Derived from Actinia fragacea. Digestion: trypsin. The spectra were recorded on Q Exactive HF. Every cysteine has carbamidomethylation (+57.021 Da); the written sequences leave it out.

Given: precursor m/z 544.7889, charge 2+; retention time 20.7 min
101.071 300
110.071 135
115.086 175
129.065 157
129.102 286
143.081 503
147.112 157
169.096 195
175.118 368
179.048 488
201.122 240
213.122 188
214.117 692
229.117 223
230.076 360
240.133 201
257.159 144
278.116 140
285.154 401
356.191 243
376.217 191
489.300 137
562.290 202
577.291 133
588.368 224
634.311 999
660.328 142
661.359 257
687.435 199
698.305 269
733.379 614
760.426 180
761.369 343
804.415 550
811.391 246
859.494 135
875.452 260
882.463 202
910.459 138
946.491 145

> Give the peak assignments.
175.12: y1 +R, 577.29: y5, 634.31: y6 +G, 733.38: y7 +V, 804.42: y8 +A, 875.45: y9 +A, 946.49: y10 +A, 143.08: b2 +AA, 214.12: b3 +A, 285.15: b4 +A, 356.19: b5 +A, 115.09: a2, 257.16: a4, 201.12: SL internal

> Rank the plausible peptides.
  AAAAAVGSLSDR (0.99)
Probably mixed in: GADSAVVITQK/2 at m/z 544.80, with 129.07: b2, 147.11: y1, 376.22: y3, 489.30: y4, 588.37: y5, 687.44: y6